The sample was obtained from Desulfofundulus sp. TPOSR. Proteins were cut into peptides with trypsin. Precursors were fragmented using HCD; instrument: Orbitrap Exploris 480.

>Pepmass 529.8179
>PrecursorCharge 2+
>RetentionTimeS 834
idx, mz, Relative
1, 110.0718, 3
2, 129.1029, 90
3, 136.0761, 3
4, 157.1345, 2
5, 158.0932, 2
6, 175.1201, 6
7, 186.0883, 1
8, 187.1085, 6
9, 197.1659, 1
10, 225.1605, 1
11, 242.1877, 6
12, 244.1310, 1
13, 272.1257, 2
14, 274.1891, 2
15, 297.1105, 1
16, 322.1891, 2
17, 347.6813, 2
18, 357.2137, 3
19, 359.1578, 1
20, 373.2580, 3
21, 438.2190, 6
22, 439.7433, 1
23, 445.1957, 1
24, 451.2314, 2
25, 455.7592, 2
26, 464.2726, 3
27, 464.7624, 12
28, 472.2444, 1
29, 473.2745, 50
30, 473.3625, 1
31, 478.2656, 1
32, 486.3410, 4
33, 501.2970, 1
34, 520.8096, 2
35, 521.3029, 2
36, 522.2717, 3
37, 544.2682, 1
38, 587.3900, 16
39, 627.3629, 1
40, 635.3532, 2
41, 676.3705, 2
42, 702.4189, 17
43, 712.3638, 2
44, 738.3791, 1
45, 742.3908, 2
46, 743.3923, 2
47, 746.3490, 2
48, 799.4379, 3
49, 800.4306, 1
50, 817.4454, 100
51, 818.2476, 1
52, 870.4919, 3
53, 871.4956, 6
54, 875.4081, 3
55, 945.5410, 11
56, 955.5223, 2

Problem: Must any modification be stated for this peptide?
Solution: No, none.

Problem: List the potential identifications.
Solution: IKDDTLVVR
How sure: firm, 99%
Other possibilities: none close

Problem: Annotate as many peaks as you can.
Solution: 817.4454 = y7, 473.2745 = y8++, 702.4189 = y6, 587.3900 = y5, 464.7624 = y8-NH3++, 945.5410 = y8, 175.1201 = y1, 242.1877 = b2, 486.3410 = y4, 373.2580 = y3, 357.2137 = b3, 464.2726 = y8-H2O++, 799.4379 = y7-H2O, 274.1891 = y2, 521.3029 = p-NH3++, 158.0932 = y1-NH3, 520.8096 = p-H2O++, 472.2444 = b4, 225.1605 = b2-NH3, 445.1957 = int. DDTL, 359.1578 = int. KDD, 244.1310 = int. KD

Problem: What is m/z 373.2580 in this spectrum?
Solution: The peak at m/z 373.2580 is the ion y3, which here means the last 3 residues (VVR), charge 1+.

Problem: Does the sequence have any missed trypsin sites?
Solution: 1 (after K2).

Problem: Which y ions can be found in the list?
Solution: y1, y2, y3, y4, y5, y6, y7 and y8.